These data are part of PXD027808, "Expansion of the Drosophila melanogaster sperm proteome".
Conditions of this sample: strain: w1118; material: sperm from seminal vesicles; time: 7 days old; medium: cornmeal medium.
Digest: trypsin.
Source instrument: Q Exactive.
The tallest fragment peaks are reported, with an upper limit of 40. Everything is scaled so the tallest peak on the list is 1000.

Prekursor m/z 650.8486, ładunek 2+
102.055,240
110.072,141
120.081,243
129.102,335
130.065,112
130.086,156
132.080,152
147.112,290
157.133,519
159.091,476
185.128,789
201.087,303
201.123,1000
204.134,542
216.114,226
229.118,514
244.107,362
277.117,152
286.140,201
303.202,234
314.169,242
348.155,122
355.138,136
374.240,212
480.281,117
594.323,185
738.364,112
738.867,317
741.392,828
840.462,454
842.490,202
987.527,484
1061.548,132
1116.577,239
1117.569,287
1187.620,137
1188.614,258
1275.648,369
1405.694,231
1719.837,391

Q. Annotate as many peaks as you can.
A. 147.112 y1 +K, 480.281 y4 +YAV, 594.323 y5 +N, 741.392 y6 +F, 840.462 y7 +V, 987.527 y8 +F, 1116.577 y9 +E, 1187.620 y10 +A, 185.128 b2 +IA, 314.169 b3 +E, 129.102 y1-H2O, 130.086 y1-NH3, 157.133 a2, 348.155 AEF internal, 102.055 imm E, 120.081 imm F

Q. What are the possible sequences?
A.
1. IAEFVFNYAVK [high]
Apparently also in the isolation window: VEGWAESQSMHAFLAVGK/3 at m/z 649.65, with 204.134 y2, 229.118 b2, 286.140 b3, 303.202 y3, 374.240 y4, 842.490 y8, 1188.614 y11, 1275.648 y12